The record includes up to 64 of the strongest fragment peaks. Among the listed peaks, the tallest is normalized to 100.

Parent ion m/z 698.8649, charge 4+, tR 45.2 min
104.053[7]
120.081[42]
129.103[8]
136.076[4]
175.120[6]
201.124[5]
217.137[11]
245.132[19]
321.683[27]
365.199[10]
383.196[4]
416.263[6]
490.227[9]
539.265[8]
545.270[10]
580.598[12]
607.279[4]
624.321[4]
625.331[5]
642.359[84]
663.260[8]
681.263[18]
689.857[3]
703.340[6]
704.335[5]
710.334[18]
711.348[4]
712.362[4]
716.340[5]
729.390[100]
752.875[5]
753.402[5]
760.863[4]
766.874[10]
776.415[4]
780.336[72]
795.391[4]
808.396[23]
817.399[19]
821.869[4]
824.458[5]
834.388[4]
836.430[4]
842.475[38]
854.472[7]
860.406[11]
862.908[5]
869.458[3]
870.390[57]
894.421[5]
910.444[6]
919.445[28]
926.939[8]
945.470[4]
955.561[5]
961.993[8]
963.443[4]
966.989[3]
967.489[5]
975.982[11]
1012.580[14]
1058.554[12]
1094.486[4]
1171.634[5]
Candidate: M[Oxidation]DRFDVPKEIGDITFGLLSPEQIR 0.99
PTMs: oxidation on M1
Chemical formula: C124H198N32O39S
Monoisotopic mass: 2791.4215 Da
Precursor mass error: +3.2 ppm
Intensity explained: 69%
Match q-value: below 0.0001
Protein's organism: Methanococcus maripaludis
Order not shown by the fragments: M1-D5, P7-D12, P20-E21, Q22-I23
Marked peaks: y1 = 175.120 | y3 = 416.263 | y5 = 642.359 | y5++ = 321.683 | y6 = 729.390 | y6++ = 365.199 | y7 = 842.475 | y8 = 955.561 | y9 = 1012.580 | b5 = 681.263 | b6 = 780.336 | b12++ = 710.334 | b13++ = 766.874 | b14++ = 817.399 | b14+++ = 545.270 | b16++ = 919.445 | b17++ = 975.982 | y5-NH3 = 625.331 | y6-NH3 = 712.362 | y7-H2O = 824.458 | b5-H2O = 663.260 | b6-CH4SO = 716.340 | b14-H2O++ = 808.396 | b16-H2O++ = 910.444 | b17-H2O++ = 966.989 | internal-LS = 201.124 | immonium M = 104.053 | immonium F = 120.081 | b17-H2O++ iso1 = 967.489

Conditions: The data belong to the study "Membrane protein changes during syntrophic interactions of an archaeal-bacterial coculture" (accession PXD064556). The study covers Nitratidesulfovibrio vulgaris str. Hildenborough and Methanococcus maripaludis S2. Sample conditions: treatment: monoculture; material: whole cells; medium: CCMA medium, anaerobic, 37 °C; time: stationary phase. Protein cleavage by trypsin. Note that the data were acquired on Orbitrap Exploris 480 with HCD fragmentation.